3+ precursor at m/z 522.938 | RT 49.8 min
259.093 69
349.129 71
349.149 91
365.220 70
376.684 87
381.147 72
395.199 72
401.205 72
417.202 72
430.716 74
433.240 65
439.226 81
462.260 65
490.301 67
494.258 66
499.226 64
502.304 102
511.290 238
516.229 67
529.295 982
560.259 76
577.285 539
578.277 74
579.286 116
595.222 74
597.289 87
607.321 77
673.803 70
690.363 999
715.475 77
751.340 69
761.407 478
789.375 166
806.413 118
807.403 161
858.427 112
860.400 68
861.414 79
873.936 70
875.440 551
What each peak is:
y4: 462.260
y5 +D: 577.285
y6 +L: 690.363
y7 +A: 761.407
y8 +N: 875.440
b5: 529.295
b7 +YN: 806.413
b8^2+ +A: 439.226
y5-NH3: 560.259
y8-NH3: 858.427
b5-H2O: 511.290
b7-NH3: 789.375
b7-NH3^2+: 395.199
b8-NH3: 860.400
b8-NH3^2+: 430.716
internal YNA: 349.149
internal AESL: 401.205
Match: KAESLYNALDESVK (confidence 90%)
Calculated monoisotopic mass: 1565.7937 Da
Backbone bonds with an ion: 6 of 13
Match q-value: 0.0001
Measured neutral mass: 1565.792 Da
Residues whose order the peaks leave open: K1-L5, E11-K14

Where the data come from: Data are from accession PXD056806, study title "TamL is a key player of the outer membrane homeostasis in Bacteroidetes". Source species: Flavobacterium johnsoniae. Protease for the digest: trypsin. Which instrument? timsTOF Pro.